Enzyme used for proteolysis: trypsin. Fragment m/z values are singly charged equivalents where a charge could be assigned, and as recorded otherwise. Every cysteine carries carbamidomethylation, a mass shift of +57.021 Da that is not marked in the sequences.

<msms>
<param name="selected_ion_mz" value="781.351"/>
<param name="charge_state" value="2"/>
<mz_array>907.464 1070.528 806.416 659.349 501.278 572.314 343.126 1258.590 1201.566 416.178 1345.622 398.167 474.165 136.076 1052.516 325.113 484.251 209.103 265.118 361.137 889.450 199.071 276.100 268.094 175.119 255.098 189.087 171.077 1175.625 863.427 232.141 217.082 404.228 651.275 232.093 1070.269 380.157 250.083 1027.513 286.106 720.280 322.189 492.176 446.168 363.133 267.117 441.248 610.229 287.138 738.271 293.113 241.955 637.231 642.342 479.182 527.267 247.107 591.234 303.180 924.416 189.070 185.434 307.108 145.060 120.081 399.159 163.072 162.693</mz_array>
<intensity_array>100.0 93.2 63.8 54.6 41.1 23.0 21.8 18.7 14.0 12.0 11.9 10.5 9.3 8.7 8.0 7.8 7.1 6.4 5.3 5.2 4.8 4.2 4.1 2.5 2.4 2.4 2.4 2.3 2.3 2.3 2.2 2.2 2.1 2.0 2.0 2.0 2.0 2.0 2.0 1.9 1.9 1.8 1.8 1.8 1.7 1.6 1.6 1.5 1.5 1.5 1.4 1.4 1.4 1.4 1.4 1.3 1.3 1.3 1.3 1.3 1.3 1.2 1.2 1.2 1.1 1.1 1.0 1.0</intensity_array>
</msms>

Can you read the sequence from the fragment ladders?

The precursor m/z of 781.351 at charge 2+ translates to a neutral mass of 1560.687 Da.

Starting from water plus a proton (19.018), the y series reads from the C-terminus:
y1 175.119: +156.101 = R
y2 232.141: +57.022 = G
y3 303.180: +71.039 = A
y4 404.228: +101.048 = T
y5 501.278: +97.050 = P
y6 572.314: +71.036 = A
y7 659.349: +87.035 = S
y8 806.416: +147.067 = F
y9 907.464: +101.048 = T
y10 1070.528: +163.064 = Y
y11 1201.566: +131.038 = M
y12 1258.590: +57.024 = G
y13 1345.622: +87.032 = S
MH+ exceeds the last y ion by 216.07, corresponding to possibly D + T, or E + S (order not shown)

Stepping through the b ions from the N-terminus, beginning from a proton (1.007):
b2 217.082: +216.075 = possibly D + T, or E + S (order not shown)
b4 361.137: +144.055 = possibly G + S (order not shown)
b5 492.176: +131.039 = M

That gives <gap 216.075>SGMYTFSAPTAGR; these steps do not settle the rest.

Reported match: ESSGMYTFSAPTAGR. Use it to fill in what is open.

ES accounts for the 216.075 gap (calc. 216.075).
The whole peptide comes to 1560.688 Da, against 1560.687 measured.

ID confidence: 99%
Annotation:
| m/z | ion |
|---|---|
| 175.12 | y1 |
| 232.14 | y2 |
| 303.18 | y3 |
| 404.23 | y4 |
| 501.28 | y5 |
| 572.31 | y6 |
| 659.35 | y7 |
| 806.42 | y8 |
| 907.46 | y9 |
| 1070.53 | y10 |
| 1201.57 | y11 |
| 1258.59 | y12 |
| 1345.62 | y13 |
| 217.08 | b2 |
| 361.14 | b4 |
| 492.18 | b5 |
| 484.25 | y5-NH3 |
| 889.45 | y9-H2O |
| 1052.52 | y10-H2O |
| 199.07 | b2-H2O |
| 286.11 | b3-H2O |
| 343.13 | b4-H2O |
| 474.17 | b5-H2O |
| 637.23 | b6-H2O |
| 738.27 | b7-H2O |
| 189.09 | a2 |
| 145.06 | int SG |
| 189.07 | int GM |
| 232.09 | int SSG |
| 247.11 | int YT-H2O |
| 265.12 | int YT |
| 276.10 | int SGM |
| 363.13 | int SSGM |
| 120.08 | imm(F) |
| 136.08 | imm(Y) |